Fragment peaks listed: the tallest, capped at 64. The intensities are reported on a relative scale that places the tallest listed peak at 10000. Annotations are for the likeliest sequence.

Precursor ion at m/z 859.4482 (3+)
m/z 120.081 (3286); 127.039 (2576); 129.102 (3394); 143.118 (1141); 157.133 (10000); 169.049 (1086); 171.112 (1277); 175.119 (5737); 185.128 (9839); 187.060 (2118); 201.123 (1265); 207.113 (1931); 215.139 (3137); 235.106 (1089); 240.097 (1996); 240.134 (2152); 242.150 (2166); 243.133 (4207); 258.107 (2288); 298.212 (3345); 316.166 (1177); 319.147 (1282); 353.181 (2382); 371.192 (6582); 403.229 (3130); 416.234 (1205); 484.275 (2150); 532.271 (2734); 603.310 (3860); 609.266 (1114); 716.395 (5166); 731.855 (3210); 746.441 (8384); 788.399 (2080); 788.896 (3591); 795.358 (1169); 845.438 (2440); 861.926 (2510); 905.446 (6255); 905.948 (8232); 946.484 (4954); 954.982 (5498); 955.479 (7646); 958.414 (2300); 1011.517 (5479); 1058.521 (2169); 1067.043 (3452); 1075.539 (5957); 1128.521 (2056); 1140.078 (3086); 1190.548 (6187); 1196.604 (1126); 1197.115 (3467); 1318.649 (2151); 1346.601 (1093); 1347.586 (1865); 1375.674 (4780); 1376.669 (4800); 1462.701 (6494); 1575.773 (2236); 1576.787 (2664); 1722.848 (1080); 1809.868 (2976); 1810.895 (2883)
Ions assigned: y(1) +R at 175.119 | y(3) +LD at 403.229 | y(4) +E at 532.271 | y(5) +A at 603.310 | y(6) +L at 716.395 | y(7) +E at 845.438 | y(8) +T at 946.484 | y(9) +E at 1075.539 | y(10) +D at 1190.548 | y(11) +K at 1318.649 | y(12) +G at 1375.674 | y(13) +S at 1462.701 | y(13)++ at 731.855 | y(14) +L at 1575.773 | y(14)++ at 788.399 | y(15) +F at 1722.848 | y(15)++ at 861.926 | y(16) +S at 1809.868 | y(16)++ at 905.446 | y(17)++ +V at 954.982 | y(18)++ +L at 1011.517 | y(20)++ +EQ at 1140.078 | y(21)++ +L at 1196.604 | b(2) +AL at 185.128 | b(3) +L at 298.212 | y(19)-NH3++ at 1067.043 | a(2) at 157.133 | internal LS at 201.123 | internal SF-CO at 207.113 | internal LE-CO at 215.139 | internal SF at 235.106 | internal EQ-H2O at 240.097 | internal QL at 242.150 | internal LE at 243.133 | internal EQ at 258.107 | internal LEQ-H2O at 353.181 | internal LEQ at 371.192 | internal LLEQ at 484.275 | immonium F at 120.081 | y(14)++ isotope at 788.896 | y(16)++ isotope at 905.948 | y(17)++ isotope at 955.479 | y(12) isotope at 1376.669 | y(14) isotope at 1576.787
Best match: ALLEQLVSFLSGKDETELAELDR
ID confidence: 0.99
Modified residues: none
Error: -6.0 ppm
Share of listed intensity explained: 80%
Cleavages seen: 19 of 22
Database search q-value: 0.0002
Protein: Nuclear receptor coactivator 1 (NCOA1, Q15788)
Species: Homo sapiens
Observed mass: 2575.323 Da
Residues whose order the peaks leave open: A1-L2, E4-Q5, L21-D22

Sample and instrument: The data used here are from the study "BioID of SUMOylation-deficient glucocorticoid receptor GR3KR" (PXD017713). The analysed material came from Homo sapiens. Experimental condition: strain: Flp-In 293 T-REx; material: cells; genotype: BirA*-GR3KR SUMOylation-deficient glucocorticoid receptor (K277,293,703R), tetracycline-inducible; treatment: dexamethasone; time: 6 h; extract: Strep-Tactin biotin pull-down. Enzyme used for proteolysis: trypsin. Acquired on LTQ Orbitrap Elite with HCD.